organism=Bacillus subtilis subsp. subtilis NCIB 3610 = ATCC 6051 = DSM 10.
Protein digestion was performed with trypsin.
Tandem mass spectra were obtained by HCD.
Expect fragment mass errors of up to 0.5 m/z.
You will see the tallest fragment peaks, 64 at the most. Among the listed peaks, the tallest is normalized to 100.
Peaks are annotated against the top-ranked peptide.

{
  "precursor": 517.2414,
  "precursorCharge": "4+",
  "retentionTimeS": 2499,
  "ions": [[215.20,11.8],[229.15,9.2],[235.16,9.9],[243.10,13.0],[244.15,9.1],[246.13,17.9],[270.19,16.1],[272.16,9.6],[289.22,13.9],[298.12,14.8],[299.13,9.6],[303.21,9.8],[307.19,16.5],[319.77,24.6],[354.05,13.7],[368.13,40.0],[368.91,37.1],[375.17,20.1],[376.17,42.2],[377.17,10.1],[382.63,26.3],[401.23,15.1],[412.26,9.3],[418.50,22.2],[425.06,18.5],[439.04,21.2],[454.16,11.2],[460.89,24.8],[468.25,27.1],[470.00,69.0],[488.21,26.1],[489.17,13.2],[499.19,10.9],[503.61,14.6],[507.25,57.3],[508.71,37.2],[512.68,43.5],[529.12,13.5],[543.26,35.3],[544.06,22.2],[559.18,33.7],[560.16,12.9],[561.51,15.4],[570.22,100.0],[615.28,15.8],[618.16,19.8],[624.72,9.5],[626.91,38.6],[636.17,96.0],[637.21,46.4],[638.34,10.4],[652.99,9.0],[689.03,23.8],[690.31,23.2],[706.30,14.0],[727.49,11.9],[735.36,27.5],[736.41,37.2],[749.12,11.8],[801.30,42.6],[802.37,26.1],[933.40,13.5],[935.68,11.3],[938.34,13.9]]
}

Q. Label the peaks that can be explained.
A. 246.13 [y2], 375.17 [y3], 488.21 [y4], 559.18 [y5], 690.31 [y6], 401.23 [b3], 412.26 [b7²⁺], 938.34 [b8], 470.00 [b8²⁺], 543.26 [b9²⁺], 624.72 [b10²⁺], 689.03 [b11²⁺], 636.17 [b5-NH3], 706.30 [b6-H2O], 512.68 [parent-H2O⁴⁺], 560.16 [y5+i], 637.21 [b5-NH3+i]

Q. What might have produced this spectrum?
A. EDRHDAVDFYQMAIEAR
Match confidence: high
Alternative assignments: none

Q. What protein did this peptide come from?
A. Rap phosphatase (rapP, R9RWQ9), residues 358 to 374.

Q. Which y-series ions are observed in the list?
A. y2, y3, y4, y5 and y6.

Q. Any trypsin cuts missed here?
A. Cleavage was missed after R3, for a total of 1.